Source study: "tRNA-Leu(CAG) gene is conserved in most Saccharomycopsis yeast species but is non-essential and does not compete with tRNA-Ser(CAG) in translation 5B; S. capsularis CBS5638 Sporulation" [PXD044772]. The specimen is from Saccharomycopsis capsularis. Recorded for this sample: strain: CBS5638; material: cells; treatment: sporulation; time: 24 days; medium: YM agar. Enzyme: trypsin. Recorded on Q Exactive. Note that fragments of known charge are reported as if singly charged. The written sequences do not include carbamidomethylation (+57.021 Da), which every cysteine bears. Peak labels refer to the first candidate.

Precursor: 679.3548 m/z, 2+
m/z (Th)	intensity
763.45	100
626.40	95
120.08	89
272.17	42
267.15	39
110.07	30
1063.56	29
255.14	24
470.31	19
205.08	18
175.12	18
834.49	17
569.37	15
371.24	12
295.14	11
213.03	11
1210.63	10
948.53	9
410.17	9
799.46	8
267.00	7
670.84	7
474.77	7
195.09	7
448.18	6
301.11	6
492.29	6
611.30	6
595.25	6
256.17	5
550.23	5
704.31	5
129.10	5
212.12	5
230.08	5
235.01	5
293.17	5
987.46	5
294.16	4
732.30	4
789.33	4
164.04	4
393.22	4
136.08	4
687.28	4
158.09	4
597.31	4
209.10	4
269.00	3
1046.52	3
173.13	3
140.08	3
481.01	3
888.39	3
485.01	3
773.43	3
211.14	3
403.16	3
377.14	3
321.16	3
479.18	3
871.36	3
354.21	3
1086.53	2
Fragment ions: 763.45 is y_7, 626.40 is y_6, 120.08 is imm. F, 272.17 is y_2, 267.15 is a_2, 110.07 is imm. H, 1063.56 is y_10, 255.14 is y_2-NH3, 470.31 is y_4, 175.12 is y_1, 834.49 is y_8, 569.37 is y_5, 371.24 is y_3, 295.14 is b_2, 1210.63 is y_11, 948.53 is y_9, 410.17 is b_3, 670.84 is precursor-NH3++, 474.77 is y_9++, 195.09 is int(HG), 448.18 is int(FDNA), 301.11 is int(DNA), 595.25 is b_5, 256.17 is int(GVV), 704.31 is a_6, 230.08 is int(DN), 987.46 is b_9, 294.16 is int(HGV), 732.30 is b_6, 789.33 is b_7, 393.22 is int(HGVV), 158.09 is y_1-NH3, 597.31 is y_11-NH3++, 209.10 is int(AH), 1046.52 is y_10-NH3, 888.39 is b_8, 377.14 is int(FDN), 871.36 is b_8-NH3, 354.21 is y_3-NH3, 1086.53 is b_10
Proposed peptide: FFDNAHGVVVPR
Confidence: secure
Alternative assignments: n/a
Formula: C63H92N18O16 | Theoretical neutral mass: 1356.6939 Da | Mass error: +0.9 ppm | Protein: UTP--glucose-1-phosphate uridylyltransferase (DASC09_060970, A0AAV5QXC7) | Protein positions: 375-386